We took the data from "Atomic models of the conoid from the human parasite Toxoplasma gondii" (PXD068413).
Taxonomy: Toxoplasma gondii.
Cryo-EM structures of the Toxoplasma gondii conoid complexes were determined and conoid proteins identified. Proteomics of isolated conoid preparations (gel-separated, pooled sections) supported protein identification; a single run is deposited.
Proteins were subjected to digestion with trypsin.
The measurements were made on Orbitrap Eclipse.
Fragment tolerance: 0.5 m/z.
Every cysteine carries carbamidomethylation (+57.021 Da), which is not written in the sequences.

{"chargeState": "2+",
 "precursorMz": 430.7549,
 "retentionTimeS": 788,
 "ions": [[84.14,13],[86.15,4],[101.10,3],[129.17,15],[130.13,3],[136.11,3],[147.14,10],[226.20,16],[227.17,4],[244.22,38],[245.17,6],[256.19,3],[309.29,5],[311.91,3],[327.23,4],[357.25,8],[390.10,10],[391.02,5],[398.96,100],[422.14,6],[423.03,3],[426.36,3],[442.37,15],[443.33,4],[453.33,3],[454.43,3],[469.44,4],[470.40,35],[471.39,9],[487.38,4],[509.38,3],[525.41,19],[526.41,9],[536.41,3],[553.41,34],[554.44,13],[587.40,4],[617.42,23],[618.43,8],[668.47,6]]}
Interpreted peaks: y1 +K at 147.14, y2 +P at 244.22, b2 +RV at 256.19, b3 +T at 357.25, b4 +I at 470.40, b5 +M(+15.99) at 617.42, y2-H2O at 226.20, y4-NH3 at 487.38, y5-H2O at 587.40, b4-NH3 at 453.33, a4 at 442.37, a1 or y1-H2O at 129.17, imm. L/I at 86.15, b4 M+1 at 471.39, b5 M+1 at 618.43
Plausible peptides: {"RVTIM(+15.99)PK": "fair, 80%", "RVTLM(+15.99)PK": "speculative, 20%"}
Measured neutral mass: 859.495 Da